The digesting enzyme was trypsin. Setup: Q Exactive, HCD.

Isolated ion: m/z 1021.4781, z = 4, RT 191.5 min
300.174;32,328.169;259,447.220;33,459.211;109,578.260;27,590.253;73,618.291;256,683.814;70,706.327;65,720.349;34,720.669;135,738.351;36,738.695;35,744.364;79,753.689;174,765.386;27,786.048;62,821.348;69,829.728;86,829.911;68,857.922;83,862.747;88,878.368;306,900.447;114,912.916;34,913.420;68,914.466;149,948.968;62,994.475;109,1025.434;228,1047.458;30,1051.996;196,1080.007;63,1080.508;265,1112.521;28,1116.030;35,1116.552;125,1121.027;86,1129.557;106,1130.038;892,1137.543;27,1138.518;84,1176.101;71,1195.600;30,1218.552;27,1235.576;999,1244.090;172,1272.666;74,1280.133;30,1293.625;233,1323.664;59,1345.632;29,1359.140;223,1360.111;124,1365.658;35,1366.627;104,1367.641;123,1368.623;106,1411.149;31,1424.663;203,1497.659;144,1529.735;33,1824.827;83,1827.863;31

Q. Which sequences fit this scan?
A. TRAFITHSGSHGIYEGIC[Carbamidomethyl]N[Deamidated]GVPMVMMPLFGDQMDNAK
Assignment confidence: near certain

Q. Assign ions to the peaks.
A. 328.169 int. VPM, 447.220 y(4), 459.211 int. PMVM, 578.260 y(5), 590.253 int. PMVMM, 618.291 y(11)^2, 683.814 y(12)^2, 706.327 y(6), 720.669 b(20)^3, 753.689 b(21)^3, 786.048 b(22)^3, 821.348 y(7), 829.728 b(23)^3, 857.922 b(16)^2, 862.747 b(24)^3, 878.368 y(8), 912.916 y(16)^2, 913.420 y(16)^2 M+1, 914.466 b(17)^2, 994.475 b(18)^2, 1025.434 y(9), 1051.996 b(19)^2, 1080.508 b(20)^2, 1121.027 b(21)-18^2, 1130.038 b(21)^2, 1138.518 y(10), 1195.600 b(11), 1218.552 y(11)-17, 1235.576 y(11), 1244.090 b(23)^2, 1293.625 b(24)^2, 1359.140 b(25)^2, 1366.627 y(12), 1367.641 y(12) M+1, 1424.663 b(26)^2, 1497.659 y(13), 1529.735 b(28)^2, 1824.827 y(16)

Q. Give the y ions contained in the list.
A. y4, y5, y6, y7, y8, y9, y10, y11, y12, y13 and y16.

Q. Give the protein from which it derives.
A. UDP-glucuronosyltransferase 1A7 (Ugt1a7, Q6ZQM8), residues 364 to 400; number of other genes with the same peptide: 10.